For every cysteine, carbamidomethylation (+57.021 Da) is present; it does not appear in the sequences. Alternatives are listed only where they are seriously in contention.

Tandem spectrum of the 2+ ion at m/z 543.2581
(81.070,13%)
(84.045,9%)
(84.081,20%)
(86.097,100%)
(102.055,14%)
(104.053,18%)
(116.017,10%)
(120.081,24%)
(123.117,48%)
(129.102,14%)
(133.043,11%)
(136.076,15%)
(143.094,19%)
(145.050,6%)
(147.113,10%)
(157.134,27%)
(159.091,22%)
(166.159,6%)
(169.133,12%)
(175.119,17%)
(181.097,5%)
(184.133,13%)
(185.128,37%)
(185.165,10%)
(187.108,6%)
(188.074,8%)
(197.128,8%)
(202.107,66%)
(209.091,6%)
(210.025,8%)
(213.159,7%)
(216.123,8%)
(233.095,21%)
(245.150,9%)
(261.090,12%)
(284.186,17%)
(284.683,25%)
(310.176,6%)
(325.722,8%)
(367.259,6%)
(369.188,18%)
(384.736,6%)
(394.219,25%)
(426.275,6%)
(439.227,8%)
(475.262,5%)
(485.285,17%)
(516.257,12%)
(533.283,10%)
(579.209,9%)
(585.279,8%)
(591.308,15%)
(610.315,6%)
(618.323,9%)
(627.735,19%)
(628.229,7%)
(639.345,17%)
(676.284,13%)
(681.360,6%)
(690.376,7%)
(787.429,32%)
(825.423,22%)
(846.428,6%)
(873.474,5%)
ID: MEWSITYR (95%)
Molecular formula: C49H72N12O14S | Calculated mass: 1084.5012 Da | Matched intensity: 28% | Bonds covered: 4 of 7 | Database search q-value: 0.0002 | Species: Ectocarpus siliculosus
Assigned peaks: Imm-E-H2O 84.05; Imm-L/I 86.10; Imm-E 102.06; Imm-M 104.05; Imm-Y 136.08; Imm-W 159.09; y1 175.12; a2 233.10; b2 261.09; y3 439.23; y5 639.35; y6 825.42

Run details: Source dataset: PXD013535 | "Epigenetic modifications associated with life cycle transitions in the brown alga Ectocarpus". Sample organism: Ectocarpus siliculosus. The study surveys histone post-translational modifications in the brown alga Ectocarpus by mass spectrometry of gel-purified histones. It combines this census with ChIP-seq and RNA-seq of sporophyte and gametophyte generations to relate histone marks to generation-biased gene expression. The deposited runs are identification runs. For digestion, trypsin was used. Spectra were acquired by HCD fragmentation; the instrument was Q Exactive HF-X.